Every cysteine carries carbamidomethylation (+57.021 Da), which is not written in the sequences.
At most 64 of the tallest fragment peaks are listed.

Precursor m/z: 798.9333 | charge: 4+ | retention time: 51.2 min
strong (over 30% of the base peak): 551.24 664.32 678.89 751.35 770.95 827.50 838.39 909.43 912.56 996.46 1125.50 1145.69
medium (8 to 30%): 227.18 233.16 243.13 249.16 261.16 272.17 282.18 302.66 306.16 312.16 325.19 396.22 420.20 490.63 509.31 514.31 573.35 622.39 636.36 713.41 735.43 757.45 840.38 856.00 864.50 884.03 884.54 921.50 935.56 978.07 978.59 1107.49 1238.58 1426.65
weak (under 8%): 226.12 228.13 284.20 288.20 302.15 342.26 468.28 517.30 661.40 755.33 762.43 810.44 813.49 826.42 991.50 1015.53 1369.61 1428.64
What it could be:
  IFQKHPIAPIPNLALIGMIESASSLMNMR | almost certain, 99%
Modifications: none; Elemental formula: C143H238N38O38S3; Monoisotopic mass: 3191.7021 Da; Precursor mass error: +0.6 ppm; Matched intensity: 85%; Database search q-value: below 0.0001; Protein: Citrate lyase subunit beta protein (A0A068Y3V7); Precursor neutral mass: 3191.704 Da
Identified fragments: [(227.18, "internal LI"), (228.13, "internal NL"), (233.16, "a2"), (243.13, "internal IE"), (261.16, "b2"), (282.18, "internal PIA"), (284.20, "internal LIG"), (302.15, "internal IGM"), (306.16, "y2"), (325.19, "internal IPN"), (396.22, "internal PNLA"), (420.20, "y3"), (468.28, "b8^2+"), (490.63, "b13^3+"), (509.31, "internal PNLAL"), (514.31, "b14^3+"), (517.30, "b4"), (551.24, "y4"), (573.35, "b10^2+"), (622.39, "internal PNLALI"), (636.36, "b5-H2O"), (664.32, "y5"), (678.89, "b12^2+"), (735.43, "b13^2+"), (751.35, "y6"), (762.43, "b14-NH3^2+"), (770.95, "b14^2+"), (827.50, "b15^2+"), (838.39, "y7"), (864.50, "b7"), (884.03, "b16^2+"), (884.54, "b16^2+ isotope"), (909.43, "y8"), (912.56, "b17^2+"), (935.56, "b8"), (978.07, "b18^2+"), (996.46, "y9"), (1015.53, "y19-H2O^2+"), (1107.49, "y10-H2O"), (1125.50, "y10"), (1145.69, "b10"), (1238.58, "y11"), (1369.61, "y12"), (1426.65, "y13")]

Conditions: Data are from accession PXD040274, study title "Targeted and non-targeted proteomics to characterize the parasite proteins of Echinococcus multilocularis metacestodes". Sample organism: Echinococcus multilocularis. The peptides result from digestion with trypsin. Ions fragmented via HCD.